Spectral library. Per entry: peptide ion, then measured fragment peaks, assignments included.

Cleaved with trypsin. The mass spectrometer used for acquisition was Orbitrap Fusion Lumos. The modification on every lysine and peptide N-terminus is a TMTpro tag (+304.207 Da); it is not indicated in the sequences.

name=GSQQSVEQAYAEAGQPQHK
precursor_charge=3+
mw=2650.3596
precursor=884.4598
peak	MZ	Int.	annotation
1	136.076	0.06	imm(Y)
2	226.118	0.09	QP internal
3	226.812	0.09
4	226.829	0.14
5	258.108	0.08	EQ internal
6	294.693	0.18	y2(2+)
7	305.215	0.07	whole tag
8	311.135	0.05
9	350.209	0.06	y3-17(2+)
10	353.196	0.09
11	362.236	0.06	b1
12	363.715	0.08
13	387.707	0.25
14	388.288	0.06
15	396.712	0.16
16	407.249	0.48	y4(2+)
17	418.299	0.07
18	437.241	0.34
19	446.247	0.12
20	451.320	0.43	y1
21	462.273	0.06
22	462.764	0.12	y5-17(2+)
23	499.788	0.09	y6(2+)
24	500.283	0.16
25	510.768	0.19
26	535.307	0.12	y7(2+)
27	574.796	0.07
28	577.326	0.15	b3
29	588.379	0.56	y2
30	601.310	0.05
31	610.315	0.77
32	691.847	0.07
33	705.386	0.26	b4
34	716.439	0.06	y3
35	774.407	0.16	b5-18
36	792.417	0.28	b5
37	813.490	1.00	y4
38	873.476	0.08	b6-18
39	879.118	0.08
40	891.485	0.40	b6
41	924.527	0.07	y5-17
42	998.570	0.17	y6
43	1020.528	0.35	b7
44	1069.610	0.14	y7
45	1148.586	0.23	b8
46	1198.648	0.08	y8
47	1219.624	0.24	b9
48	1245.620	0.06
49	1246.120	0.17
50	1248.628	0.08
51	1249.127	0.18
52	1269.697	0.13	y9
53	1350.590	0.08
54	1382.686	0.10	b10
55	1432.747	0.08	y10
56	1453.728	0.05	b11
57	1582.778	0.06	b12
58	1606.749	0.17
59	1607.747	0.26
60	1610.765	0.06
61	1611.759	0.08
62	1612.768	0.14
63	1613.768	0.20
64	1838.896	0.05	b15
//
Reliability: secure, 99%

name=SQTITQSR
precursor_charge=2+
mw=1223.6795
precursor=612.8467
peak	MZ	Int.	annotation
1	175.119	0.03	y1
2	226.822	0.21
3	230.113	0.03
4	230.170	0.03
5	233.180	0.02
6	239.096	0.02
7	245.124	0.04	y2-17
8	262.151	0.02	y2
9	287.007	0.02
10	300.063	0.02
11	301.059	0.02
12	311.182	0.01
13	355.070	0.02
14	356.070	0.08
15	357.068	0.05
16	358.069	0.07
17	392.246	0.03	b1
18	409.241	0.02
19	418.246	0.03
20	474.232	0.02	y4-17
21	491.256	0.03	y4
22	520.305	0.05	b2
23	554.355	0.01
24	590.315	0.01
25	590.835	0.06
26	603.341	0.03	b3-18
27	603.842	0.06	prec-18(2+)
28	621.354	0.13	b3
29	681.221	0.01
30	705.385	0.03	y6
31	706.444	0.03	a4
32	716.427	0.02	b4-18
33	734.438	0.07	b4
34	745.443	0.03
35	791.460	0.02
36	805.277	0.01
37	817.476	0.03	b5-18
38	833.449	0.05	y7
39	835.485	0.05	b5
40	920.483	0.04
41	963.544	0.02	b6
42	992.518	0.06
43	995.521	0.04
44	1019.526	0.06
45	1046.528	0.11
46	1052.550	0.06
47	1063.551	1.00
48	1067.557	0.31
49	1069.571	0.62
//
Reliability: secure, 99%

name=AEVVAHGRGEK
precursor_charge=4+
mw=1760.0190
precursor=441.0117
peak	MZ	Int.	annotation
1	110.071	0.07	imm(H)
2	209.103	0.03	AH internal
3	226.818	0.13
4	226.834	0.02
5	230.170	0.03
6	233.180	0.02
7	253.151	0.01
8	278.135	0.02
9	305.214	0.07	whole tag
10	329.860	0.25	y6(3+)
11	341.860	0.02
12	348.257	0.03	a1
13	353.539	0.09	y7(3+)
14	376.251	0.28	b1
15	379.704	0.02
16	386.561	0.02	y8(3+)
17	388.288	0.03
18	413.718	0.03
19	425.757	0.25	y5(2+)
20	443.580	0.03
21	451.320	0.05	y1
22	477.299	0.08	a2
23	485.773	0.06	y6-17(2+)
24	494.286	0.43	y6(2+)
25	504.292	0.06
26	505.294	1.00	b2
27	521.292	0.06	y7-17(2+)
28	529.805	0.74	y7(2+)
29	534.301	0.04
30	576.368	0.10	a3
31	579.339	0.34	y8(2+)
32	603.360	0.04
33	604.362	0.64	b3
34	626.301	0.04
35	628.873	0.07	y9(2+)
36	637.382	0.04	y3
37	689.370	0.03
38	693.391	0.05	y10(2+)
39	695.388	0.02
40	703.431	0.10	b4
41	720.394	0.01
42	721.383	0.01
43	725.367	0.02
44	728.913	0.06
45	745.464	0.01
46	774.466	0.04	b5
47	826.428	0.08
48	829.437	0.03
49	830.438	0.03
50	832.446	0.04
51	880.443	0.02
52	897.466	0.13
53	901.472	0.07
54	903.483	0.10
55	925.466	0.01
56	979.510	0.02
57	996.532	0.07
58	1000.545	0.04
59	1002.555	0.05
60	1024.540	0.02
61	1096.607	0.02
62	1155.775	0.01
63	1225.651	0.01
64	1302.702	0.01
//
Reliability: secure, 99%

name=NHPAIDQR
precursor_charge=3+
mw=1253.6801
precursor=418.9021
peak	MZ	Int.	annotation
1	110.071	0.40	imm(H)
2	141.102	0.09	PA-28 internal
3	169.097	0.10	PA internal
4	226.816	0.08
5	226.832	0.03
6	256.152	0.05
7	264.664	0.11
8	268.141	0.02
9	270.149	0.04	b2-17(2+)
10	278.662	0.08	b2(2+)
11	282.181	0.02	PAI internal
12	285.168	0.04	y2-18
13	286.151	0.09	y2-17
14	303.178	1.00	y2
15	305.215	0.04	whole tag
16	327.189	0.03	b3(2+)
17	348.709	0.05
18	350.192	0.11	y6(2+)
19	362.707	0.10	b4(2+)
20	391.263	0.12	a1
21	397.208	0.13	PAID internal
22	400.986	0.03
23	401.180	0.03	y3-17
24	451.322	0.05
25	476.764	0.04	b6(2+)
26	512.328	0.03
27	514.263	0.02	y4-17
28	528.322	0.30	a2
29	531.289	0.25	y4
30	539.291	0.08	b2-17
31	556.317	0.40	b2
32	585.300	0.02	y5-17
33	602.326	0.54	y5
34	607.407	0.02
35	682.352	0.03	y6-17
36	699.378	0.44	y6
37	745.224	0.02
38	795.479	0.01
39	836.436	0.01	y7
40	1155.845	0.01
//
Reliability: secure, 98%

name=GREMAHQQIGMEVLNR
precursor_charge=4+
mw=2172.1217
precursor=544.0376
peak	MZ	Int.	annotation
1	110.071	0.09	imm(H)
2	175.119	0.09	y1
3	197.128	0.02
4	212.102	0.01
5	226.822	0.09
6	239.113	0.03
7	240.098	0.02
8	255.109	0.02
9	257.124	0.02	QQ internal
10	261.090	0.02	EM internal
11	272.135	0.06	y2-17
12	289.162	0.07	y2
13	320.178	0.08
14	329.510	0.08	b6(3+)
15	335.185	0.33
16	362.865	0.07
17	372.196	0.37	b7(3+)
18	377.872	0.37
19	399.875	0.08
20	402.245	0.16	y3
21	405.551	0.21
22	409.207	0.11
23	414.882	0.31	b8(3+)
24	425.232	0.16	b5(2+)
25	437.570	0.12
26	479.764	0.34
27	493.761	1.00	b6(2+)
28	501.313	0.27	y4
29	502.274	0.10
30	549.278	0.04	b7-17(2+)
31	557.290	0.04
32	557.790	0.69	b7(2+)
33	566.304	0.07
34	607.822	0.12
35	612.346	0.07	y5-18
36	613.301	0.05	b8-17(2+)
37	621.819	0.38	b8(2+)
38	630.356	0.30	y5
39	664.362	0.03
40	698.357	0.04	y12(2+)
41	706.872	0.11	b10(2+)
42	745.396	0.01
43	758.397	0.02
44	761.396	0.17	y6
45	772.400	0.02
46	783.384	0.01
47	797.384	0.03
48	801.395	0.04	y7-17
49	818.417	0.70	y7
50	825.379	0.03
51	828.403	0.03	y14(2+)
52	832.420	0.03
53	849.460	0.04	b5
54	890.454	0.04
55	913.491	0.02	y8-18
56	926.450	0.01
57	931.501	0.21	y8
58	953.437	0.02
59	986.515	0.04	b6
60	1042.536	0.03	y9-17
61	1059.554	0.04	y9
62	1060.530	0.02
63	1081.498	0.02
64	1155.959	0.01
//
Reliability: secure, 99%